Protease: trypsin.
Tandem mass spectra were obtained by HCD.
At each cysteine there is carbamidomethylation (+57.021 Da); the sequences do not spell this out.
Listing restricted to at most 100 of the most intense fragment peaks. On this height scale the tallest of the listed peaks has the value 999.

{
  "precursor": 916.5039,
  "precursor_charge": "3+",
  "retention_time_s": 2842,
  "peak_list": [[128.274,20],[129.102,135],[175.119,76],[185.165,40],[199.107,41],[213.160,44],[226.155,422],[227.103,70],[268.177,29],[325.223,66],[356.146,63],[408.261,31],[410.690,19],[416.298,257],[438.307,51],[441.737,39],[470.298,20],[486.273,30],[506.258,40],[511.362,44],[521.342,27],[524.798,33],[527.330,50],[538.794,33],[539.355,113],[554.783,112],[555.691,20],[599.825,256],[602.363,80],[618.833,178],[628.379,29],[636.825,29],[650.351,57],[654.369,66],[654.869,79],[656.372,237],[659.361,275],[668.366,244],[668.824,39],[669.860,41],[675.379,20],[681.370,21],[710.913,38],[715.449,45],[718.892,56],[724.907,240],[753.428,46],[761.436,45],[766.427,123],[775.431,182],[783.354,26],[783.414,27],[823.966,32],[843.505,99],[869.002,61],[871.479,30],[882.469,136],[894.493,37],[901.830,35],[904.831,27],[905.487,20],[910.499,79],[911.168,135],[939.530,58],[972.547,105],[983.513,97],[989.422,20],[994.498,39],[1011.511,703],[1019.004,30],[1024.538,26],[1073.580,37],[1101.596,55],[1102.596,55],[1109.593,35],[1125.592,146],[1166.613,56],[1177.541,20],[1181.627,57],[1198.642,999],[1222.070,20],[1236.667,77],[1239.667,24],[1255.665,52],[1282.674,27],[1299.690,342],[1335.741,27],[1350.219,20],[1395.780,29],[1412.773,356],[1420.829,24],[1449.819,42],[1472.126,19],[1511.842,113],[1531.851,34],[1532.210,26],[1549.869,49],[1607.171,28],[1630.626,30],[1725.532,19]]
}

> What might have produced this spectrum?
KRLEEPEEPKVLTPEEQLADKLR
Assignment confidence: 99%

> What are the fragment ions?
y1 (175.119) | y3 (416.298) | y5 (602.363) | y6 (715.449) | y7 (843.505) | y8 (972.547) | y9 (1101.596) | y10 (1198.642) | y10 2+ (599.825) | y11 (1299.690) | y11 2+ (650.351) | y12 (1412.773) | y13 (1511.842) | y15 2+ (869.002) | b4 (527.330) | b5 (656.372) | b6 (753.428) | b7 (882.469) | b7 2+ (441.737) | b8 (1011.511) | b8 2+ (506.258) | b9 2+ (554.783) | b10 (1236.667) | b10 2+ (618.833) | b11 (1335.741) | b11 2+ (668.366) | b12 2+ (724.907) | b13 (1549.869) | b13 2+ (775.431) | b14 2+ (823.966) | b18 2+ (1073.580) | b20 2+ (1166.613) | y10-NH3 (1181.627) | y11-NH3 (1282.674) | b2-NH3 (268.177) | b8-NH3 (994.498) | b11-H2O 2+ (659.361) | b13-H2O (1531.851) | b13-H2O 2+ (766.427) | a5 (628.379) | a8 (983.513) | precursor-H2O 3+ (910.499) | int. VL-CO (185.165) | int. TP (199.107) | int. VL (213.160) | int. PK (226.155) | int. EP (227.103) | int. PKV (325.223) | int. EEP (356.146) | int. PKVL (438.307) | int. PKVLT (539.355) | y9 isotope (1102.596)

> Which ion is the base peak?
Assignment for m/z 1198.642: y10, i.e. the last 10 residues (PEEQLADKLR), charge 1+.

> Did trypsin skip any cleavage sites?
The enzyme failed to cut after K1, R2, K10 and K21, giving a count of 4.

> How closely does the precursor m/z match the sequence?
Calculated m/z 916.5028 implies an error of +1.2 ppm.

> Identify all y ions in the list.
y1, y3, y5, y6, y7, y8, y9, y10, y11, y12, y13 and y15.